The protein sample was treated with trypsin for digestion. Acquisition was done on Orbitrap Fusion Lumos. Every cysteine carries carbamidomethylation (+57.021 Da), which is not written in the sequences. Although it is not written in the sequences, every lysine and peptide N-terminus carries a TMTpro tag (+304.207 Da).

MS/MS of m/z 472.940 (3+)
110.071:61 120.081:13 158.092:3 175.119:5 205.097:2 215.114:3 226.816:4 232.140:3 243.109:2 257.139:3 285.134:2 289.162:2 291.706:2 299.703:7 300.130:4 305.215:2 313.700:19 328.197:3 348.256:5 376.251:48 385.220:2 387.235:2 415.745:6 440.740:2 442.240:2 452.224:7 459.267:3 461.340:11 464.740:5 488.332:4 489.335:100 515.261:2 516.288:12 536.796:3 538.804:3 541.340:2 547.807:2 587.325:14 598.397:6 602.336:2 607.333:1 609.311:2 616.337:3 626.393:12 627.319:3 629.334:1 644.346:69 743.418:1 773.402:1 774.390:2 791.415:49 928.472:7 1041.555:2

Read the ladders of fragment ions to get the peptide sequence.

The uncharged mass of the precursor at m/z 472.940 (3+) is 1415.798 Da.

With water plus a proton (19.018) as the starting point, the y ladder from the C-terminus reads:
y1 175.119: +156.101 = R
y2 232.140: +57.021 = G
y4 459.267: +227.127 = a gap that may be A + R, or L/I + N, or Q + V (this step gives no order)
y5 516.288: +57.021 = G
y6 587.325: +71.037 = A
y7 644.346: +57.021 = G
y8 791.415: +147.069 = F
y9 928.472: +137.057 = H
y10 1041.555: +113.083 = L/I
Spacing between the final y ion and MH+: 375.25 = A with the terminal +304.21

b series, N-terminal end first, starting from the mass of a proton (1.007):
b1 376.251: +375.244 = A with the terminal +304.21
b2 489.335: +113.084 = L/I
b3 626.393: +137.058 = H

Together the steps give ALHFGAG<227.127>GR, with each open stretch written as its mass. L stands for leucine or isoleucine, which have the same mass.

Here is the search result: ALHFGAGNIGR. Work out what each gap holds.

- NI: calculated 227.127, observed 227.127
Its calculated mass is 1415.796 Da, and the precursor gives 1415.798.

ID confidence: very high
Peak annotations: [(489.335, "b2"), (644.346, "y7"), (110.071, "immonium H"), (791.415, "y8"), (376.251, "b1"), (313.700, "b3++"), (587.325, "y6"), (120.081, "immonium F"), (626.393, "b3"), (516.288, "y5"), (461.340, "a2"), (928.472, "y9"), (415.745, "b5++"), (598.397, "a3"), (464.740, "y9++"), (348.256, "a1"), (175.119, "y1"), (300.130, "int GAGN"), (536.796, "b8++"), (232.140, "y2"), (627.319, "y7-NH3"), (328.197, "y3-NH3"), (158.092, "y1-NH3"), (215.114, "y2-NH3"), (459.267, "y4"), (257.139, "int HF-CO"), (205.097, "int FG"), (305.215, "tag ion"), (442.240, "y4-NH3"), (774.390, "y8-NH3"), (387.235, "b4++"), (285.134, "int HF"), (1041.555, "y10"), (243.109, "int AGN")]